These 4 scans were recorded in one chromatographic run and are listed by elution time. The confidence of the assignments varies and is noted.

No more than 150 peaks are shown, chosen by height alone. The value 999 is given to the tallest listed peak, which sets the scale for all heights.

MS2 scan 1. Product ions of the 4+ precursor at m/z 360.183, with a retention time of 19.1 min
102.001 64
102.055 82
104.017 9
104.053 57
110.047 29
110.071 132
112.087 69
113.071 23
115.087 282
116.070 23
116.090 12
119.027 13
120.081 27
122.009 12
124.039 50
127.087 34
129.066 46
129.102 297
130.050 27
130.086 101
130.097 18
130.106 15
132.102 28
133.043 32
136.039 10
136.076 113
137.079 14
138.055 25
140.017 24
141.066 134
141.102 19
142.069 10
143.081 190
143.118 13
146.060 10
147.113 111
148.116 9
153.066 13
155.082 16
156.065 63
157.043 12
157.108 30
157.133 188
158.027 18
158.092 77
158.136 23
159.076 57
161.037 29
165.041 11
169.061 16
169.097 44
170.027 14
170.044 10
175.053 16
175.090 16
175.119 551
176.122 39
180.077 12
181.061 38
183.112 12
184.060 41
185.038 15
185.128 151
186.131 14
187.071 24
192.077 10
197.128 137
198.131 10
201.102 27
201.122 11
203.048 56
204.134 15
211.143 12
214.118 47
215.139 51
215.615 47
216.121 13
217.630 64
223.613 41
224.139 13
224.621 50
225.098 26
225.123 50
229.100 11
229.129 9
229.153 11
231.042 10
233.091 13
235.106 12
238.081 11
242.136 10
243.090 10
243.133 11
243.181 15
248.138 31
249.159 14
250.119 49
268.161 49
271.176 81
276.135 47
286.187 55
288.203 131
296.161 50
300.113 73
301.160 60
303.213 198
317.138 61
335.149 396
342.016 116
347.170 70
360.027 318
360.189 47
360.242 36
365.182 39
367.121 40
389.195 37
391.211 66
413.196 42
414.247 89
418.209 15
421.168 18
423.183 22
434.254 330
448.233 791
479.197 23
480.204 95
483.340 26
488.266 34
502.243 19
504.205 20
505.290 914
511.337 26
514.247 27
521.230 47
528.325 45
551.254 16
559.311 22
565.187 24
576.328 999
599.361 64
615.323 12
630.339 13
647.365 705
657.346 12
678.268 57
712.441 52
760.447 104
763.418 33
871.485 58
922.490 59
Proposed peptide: none found

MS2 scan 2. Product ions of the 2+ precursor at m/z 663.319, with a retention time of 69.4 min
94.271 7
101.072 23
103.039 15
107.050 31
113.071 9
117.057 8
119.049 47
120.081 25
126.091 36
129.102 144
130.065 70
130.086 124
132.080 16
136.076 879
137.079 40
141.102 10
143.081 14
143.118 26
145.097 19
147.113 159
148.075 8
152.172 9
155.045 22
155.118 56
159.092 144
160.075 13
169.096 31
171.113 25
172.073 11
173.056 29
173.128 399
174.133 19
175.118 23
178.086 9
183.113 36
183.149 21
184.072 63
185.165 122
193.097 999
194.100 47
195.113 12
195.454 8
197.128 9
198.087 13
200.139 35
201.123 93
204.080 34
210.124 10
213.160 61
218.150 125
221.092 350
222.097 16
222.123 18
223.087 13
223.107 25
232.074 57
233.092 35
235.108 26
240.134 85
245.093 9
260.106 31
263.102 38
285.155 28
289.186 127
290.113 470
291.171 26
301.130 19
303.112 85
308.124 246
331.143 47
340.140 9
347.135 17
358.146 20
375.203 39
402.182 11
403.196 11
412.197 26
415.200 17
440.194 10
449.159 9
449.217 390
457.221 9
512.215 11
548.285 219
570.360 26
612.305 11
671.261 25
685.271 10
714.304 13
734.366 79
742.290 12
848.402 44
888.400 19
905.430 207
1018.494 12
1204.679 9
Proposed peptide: no peptide assigned

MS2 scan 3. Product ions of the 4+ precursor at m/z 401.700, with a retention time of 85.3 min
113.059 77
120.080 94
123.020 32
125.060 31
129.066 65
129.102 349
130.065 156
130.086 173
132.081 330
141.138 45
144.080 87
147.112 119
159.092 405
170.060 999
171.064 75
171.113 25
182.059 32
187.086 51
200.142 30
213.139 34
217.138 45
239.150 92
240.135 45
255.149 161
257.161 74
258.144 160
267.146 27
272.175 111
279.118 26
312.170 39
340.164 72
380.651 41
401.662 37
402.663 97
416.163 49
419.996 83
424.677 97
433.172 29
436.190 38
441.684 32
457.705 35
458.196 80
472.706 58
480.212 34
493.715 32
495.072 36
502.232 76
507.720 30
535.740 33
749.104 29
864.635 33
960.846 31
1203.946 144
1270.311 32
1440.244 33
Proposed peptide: no peptide assigned

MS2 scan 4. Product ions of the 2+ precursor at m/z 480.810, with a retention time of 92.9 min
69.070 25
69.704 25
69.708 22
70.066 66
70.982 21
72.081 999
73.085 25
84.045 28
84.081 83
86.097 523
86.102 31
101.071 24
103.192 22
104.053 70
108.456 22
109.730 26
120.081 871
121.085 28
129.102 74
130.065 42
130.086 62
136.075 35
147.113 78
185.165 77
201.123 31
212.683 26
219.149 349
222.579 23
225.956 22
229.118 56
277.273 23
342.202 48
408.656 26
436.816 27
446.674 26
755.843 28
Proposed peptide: not identified

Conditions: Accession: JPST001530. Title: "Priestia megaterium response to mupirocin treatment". Organism: Priestia megaterium NBRC 15308 = ATCC 14581. The sample: strain: NBRC 15308 (ATCC 14581). Cleaved with trypsin. The instrument was Q Exactive.